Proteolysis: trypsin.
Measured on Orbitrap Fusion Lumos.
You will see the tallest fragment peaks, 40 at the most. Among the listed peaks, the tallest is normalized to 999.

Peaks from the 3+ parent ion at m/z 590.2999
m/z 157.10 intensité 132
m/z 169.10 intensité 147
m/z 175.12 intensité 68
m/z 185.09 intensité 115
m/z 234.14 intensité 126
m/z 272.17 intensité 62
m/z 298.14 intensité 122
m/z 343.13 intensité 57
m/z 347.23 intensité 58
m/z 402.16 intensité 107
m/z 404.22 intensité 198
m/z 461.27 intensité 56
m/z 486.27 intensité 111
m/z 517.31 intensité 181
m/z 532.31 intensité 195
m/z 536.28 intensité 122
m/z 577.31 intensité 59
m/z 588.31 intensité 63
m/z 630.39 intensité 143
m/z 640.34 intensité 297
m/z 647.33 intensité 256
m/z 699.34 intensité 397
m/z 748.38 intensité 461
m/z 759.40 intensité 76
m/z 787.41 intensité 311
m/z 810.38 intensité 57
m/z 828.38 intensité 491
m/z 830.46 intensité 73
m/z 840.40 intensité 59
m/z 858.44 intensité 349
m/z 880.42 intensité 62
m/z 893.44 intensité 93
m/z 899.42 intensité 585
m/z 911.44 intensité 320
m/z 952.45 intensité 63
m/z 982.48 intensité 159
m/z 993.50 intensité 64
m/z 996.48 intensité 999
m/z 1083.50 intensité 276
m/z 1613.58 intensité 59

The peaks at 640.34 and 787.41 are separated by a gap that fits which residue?
Delta = 147.07; match: phenylalanine (F) (residue mass 147.07).

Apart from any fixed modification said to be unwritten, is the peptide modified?
No modifications to list.

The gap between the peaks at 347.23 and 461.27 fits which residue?
Subtraction gives 114.04, which matches the residue mass of asparagine (N) (114.04).

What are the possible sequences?
KTGQAPGFAYTDANISK, 99%

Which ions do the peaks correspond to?
y2 (234.14) | y3 (347.23) | y4 (461.27) | y5 (532.31) | y6 (647.33) | y7 (748.38) | y8 (911.44) | y9 (982.48) | b5 (486.27) | b7 (640.34) | b8 (787.41) | b9 (858.44) | y8-H2O (893.44) | internal TDAN (402.16)

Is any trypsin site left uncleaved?
The peptide has 1, after K1.